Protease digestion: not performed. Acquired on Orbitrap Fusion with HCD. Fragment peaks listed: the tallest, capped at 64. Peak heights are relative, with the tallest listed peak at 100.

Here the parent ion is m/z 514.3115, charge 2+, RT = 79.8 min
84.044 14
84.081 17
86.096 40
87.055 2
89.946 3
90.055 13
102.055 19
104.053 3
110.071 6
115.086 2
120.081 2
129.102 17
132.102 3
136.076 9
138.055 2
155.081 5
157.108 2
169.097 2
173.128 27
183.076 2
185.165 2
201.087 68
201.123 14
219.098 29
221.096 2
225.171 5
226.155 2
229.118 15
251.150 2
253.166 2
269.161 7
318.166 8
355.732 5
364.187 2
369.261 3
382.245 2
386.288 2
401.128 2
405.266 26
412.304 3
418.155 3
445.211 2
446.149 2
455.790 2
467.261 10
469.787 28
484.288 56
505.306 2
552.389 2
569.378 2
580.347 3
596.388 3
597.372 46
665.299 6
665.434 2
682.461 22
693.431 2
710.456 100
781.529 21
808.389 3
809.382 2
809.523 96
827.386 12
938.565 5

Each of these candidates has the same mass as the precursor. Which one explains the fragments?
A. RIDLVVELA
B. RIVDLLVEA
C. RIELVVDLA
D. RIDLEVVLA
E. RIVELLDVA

B
Count the b and y ions that match: 4 for A, 12 for B, 6 for C, 3 for D and 4 for E.

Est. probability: 99%
Matched peaks: imm. E-H2O = 84.044 | imm. L/I = 86.096 | y1 = 90.055 | imm. E = 102.055 | y2-H2O = 201.087 | DL-CO internal = 201.123 | y2 = 219.098 | DL internal = 229.118 | b2-NH3 = 253.166 | y3 = 318.166 | b6++ = 355.732 | b3 = 369.261 | b7++ = 405.266 | b4-NH3 = 467.261 | b8++ = 469.787 | b4 = 484.288 | prec-H2O++ = 505.306 | a5 = 569.378 | b5-NH3 = 580.347 | b5 = 597.372 | a6 = 682.461 | b6-NH3 = 693.431 | b6 = 710.456 | a7 = 781.529 | b7 = 809.523 | b8 = 938.565